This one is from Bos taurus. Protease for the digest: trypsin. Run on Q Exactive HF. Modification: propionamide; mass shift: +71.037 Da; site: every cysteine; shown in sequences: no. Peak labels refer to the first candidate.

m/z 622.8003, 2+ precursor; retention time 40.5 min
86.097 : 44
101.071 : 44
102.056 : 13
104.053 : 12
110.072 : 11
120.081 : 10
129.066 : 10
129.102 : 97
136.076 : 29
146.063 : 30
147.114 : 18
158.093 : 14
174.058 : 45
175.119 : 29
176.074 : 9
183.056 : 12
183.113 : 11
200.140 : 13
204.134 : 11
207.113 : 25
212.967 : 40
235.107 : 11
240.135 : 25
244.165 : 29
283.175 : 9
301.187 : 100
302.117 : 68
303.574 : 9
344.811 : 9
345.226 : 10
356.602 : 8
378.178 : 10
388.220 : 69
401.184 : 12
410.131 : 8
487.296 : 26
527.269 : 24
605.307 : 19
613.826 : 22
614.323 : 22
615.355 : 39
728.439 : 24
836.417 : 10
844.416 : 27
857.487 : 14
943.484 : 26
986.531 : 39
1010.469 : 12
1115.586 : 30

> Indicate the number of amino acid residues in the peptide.
11 residues.

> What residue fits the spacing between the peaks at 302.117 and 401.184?
The residue mass of valine (V) is 99.068, which matches the gap of 99.067.

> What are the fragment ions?
  301.187 y3
  129.102 y1-H2O
  388.220 y4
  302.117 b2
  174.058 b1
  101.071 immonium Q
  146.063 a1
  844.416 y8
  943.484 y9
  527.269 y10-H2O++
  147.114 y1
  104.053 immonium M
  401.184 b3
  204.134 y2
  283.175 y3-H2O

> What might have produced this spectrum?
(ac)-MQVDNQVSPGK 0.99
Likely also present: KEEELQAALGR/2 at m/z 622.33, with y1 175.119, y3 345.226, y5 487.296, y6 615.355, y7 728.439, y8 857.487, y9 986.531